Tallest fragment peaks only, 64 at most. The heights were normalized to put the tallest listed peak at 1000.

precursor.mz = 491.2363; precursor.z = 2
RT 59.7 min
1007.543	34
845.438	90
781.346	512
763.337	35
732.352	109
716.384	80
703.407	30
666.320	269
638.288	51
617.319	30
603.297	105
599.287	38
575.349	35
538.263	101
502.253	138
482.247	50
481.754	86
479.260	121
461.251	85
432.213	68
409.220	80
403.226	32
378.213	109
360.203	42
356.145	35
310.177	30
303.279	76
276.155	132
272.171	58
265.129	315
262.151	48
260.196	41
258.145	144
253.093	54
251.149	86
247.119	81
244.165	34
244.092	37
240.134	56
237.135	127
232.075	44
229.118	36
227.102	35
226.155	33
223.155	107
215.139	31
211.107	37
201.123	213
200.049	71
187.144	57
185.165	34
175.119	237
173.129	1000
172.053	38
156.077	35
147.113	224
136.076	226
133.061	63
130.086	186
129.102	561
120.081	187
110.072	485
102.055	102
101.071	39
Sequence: SLDGAEFSR (prob. 99%)
Modifications: none
Mass error: +1.8 ppm
Share of listed intensity explained: 36%
Bond coverage: 6 of 8
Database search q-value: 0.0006
Peak assignments: 102.055: Imm-E, 120.081: Imm-F, 173.129: a2, 175.119: y1, 201.123: b2, 244.092: int(DGA), 262.151: y2, 409.220: y3, 538.263: y4, 666.320: y6, 763.337: y7-H2O, 781.346: y7

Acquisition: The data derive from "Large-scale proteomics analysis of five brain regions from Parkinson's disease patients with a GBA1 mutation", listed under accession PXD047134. The sample analysed here came from Homo sapiens. Tissue lysed in 5% SDS, S-Trap digestion with trypsin, nanoUPLC C18 (T3 HSS) 150 min gradient, Q Exactive HFX, data-dependent acquisition Top20. Sample conditions: material: brain tissue; clinical group: idiopathic Parkinson's disease. Digest: trypsin. Peptides were fragmented with HCD.